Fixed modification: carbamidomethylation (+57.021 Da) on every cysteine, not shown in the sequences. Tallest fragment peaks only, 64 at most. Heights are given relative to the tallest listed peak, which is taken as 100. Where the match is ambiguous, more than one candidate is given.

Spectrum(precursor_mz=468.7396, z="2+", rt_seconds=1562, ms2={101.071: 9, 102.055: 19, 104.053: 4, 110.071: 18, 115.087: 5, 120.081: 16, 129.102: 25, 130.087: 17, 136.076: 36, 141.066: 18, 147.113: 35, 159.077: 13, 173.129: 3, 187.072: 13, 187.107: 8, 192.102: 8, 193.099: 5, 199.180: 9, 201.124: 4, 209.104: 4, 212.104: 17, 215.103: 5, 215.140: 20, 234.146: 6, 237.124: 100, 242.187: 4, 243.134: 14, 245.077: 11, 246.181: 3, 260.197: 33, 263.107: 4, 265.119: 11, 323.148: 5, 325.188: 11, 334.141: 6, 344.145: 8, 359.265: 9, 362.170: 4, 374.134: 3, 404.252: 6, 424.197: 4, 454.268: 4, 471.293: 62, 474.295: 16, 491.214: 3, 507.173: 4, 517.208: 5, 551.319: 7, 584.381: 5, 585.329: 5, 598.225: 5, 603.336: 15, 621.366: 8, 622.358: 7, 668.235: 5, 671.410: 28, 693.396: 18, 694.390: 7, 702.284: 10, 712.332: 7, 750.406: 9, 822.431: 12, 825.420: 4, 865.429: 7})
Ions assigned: y(1)+ at 147.11; y(2)+ at 260.20; y(3)+ at 359.27; y(4)+ at 474.30; y(5)+ at 621.37; y(6)+ at 750.41; y(7)+ at 865.43; b(2)+ at 187.07; y(1)-H2O+ at 129.10; y(1)-NH3+ at 130.09; y(2)-H2O+ at 242.19; a(2)+ at 159.08; int(FDV) at 362.17; int(EFDV) at 491.21; int(DEFD) at 507.17; imm. E at 102.06; imm. F at 120.08
Suggested sequence: ADEFDVIK
Match confidence: 99%
PTMs: none; Elemental formula: C42H65N9O15; Calculated mass: 935.4600 Da; Precursor error: +4.9 ppm; Bond coverage: 7 of 7; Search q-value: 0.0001

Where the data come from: Conditions of this sample: organism: Plasmodium falciparum; strain: NF54; extract: streptavidin pull-down of biotinylated proteins; method: nanoLC-MS/MS Orbitrap Exploris 480 DDA positive mode. Proteolytic enzyme: trypsin. For these spectra the fragmentation method was HCD.